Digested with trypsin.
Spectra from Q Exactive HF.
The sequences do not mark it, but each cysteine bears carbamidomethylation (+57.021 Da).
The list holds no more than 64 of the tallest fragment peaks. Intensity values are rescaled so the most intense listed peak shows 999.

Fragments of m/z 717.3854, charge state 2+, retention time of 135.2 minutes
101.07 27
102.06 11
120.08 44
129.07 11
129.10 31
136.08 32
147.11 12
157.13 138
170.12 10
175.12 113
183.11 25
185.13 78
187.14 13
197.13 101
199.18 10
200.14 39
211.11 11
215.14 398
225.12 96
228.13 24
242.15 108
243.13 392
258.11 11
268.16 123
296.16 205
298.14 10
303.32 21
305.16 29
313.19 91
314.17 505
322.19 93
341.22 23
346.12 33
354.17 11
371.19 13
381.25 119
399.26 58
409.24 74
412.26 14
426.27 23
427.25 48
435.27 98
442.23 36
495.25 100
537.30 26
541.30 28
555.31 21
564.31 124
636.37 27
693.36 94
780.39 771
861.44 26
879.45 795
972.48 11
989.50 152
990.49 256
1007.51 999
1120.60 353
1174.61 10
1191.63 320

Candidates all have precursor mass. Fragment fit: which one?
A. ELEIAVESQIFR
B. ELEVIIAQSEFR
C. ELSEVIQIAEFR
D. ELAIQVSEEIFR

D, peptide ELAIQVSEEIFR.

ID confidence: 99%
Peak annotations: y1 at 175.12; y2 at 322.19; y3 at 435.27; y4 at 564.31; y5 at 693.36; y6 at 780.39; y7 at 879.45; y8 at 1007.51; y9 at 1120.60; y10 at 1191.63; b2 at 243.13; b3 at 314.17; b4 at 427.25; b5 at 555.31; y2-NH3 at 305.16; y7-H2O at 861.44; y8-H2O at 989.50; y8-NH3 at 990.49; y8-H2O++ at 495.25; y10-NH3 at 1174.61; b2-H2O at 225.12; b3-H2O at 296.16; b4-H2O at 409.24; b5-H2O at 537.30; b6-H2O at 636.37; a1 at 102.06; a2 at 215.14; a4 at 399.26; internal-LA-CO at 157.13; internal-LA at 185.13; internal-QV-CO at 200.14; internal-QV at 228.13; internal-IQ at 242.15; internal-AIQ at 313.19; internal-IQV at 341.22; internal-SEE at 346.12; internal-AIQV at 412.26; internal-LAIQ at 426.27; immonium Q at 101.07; immonium F at 120.08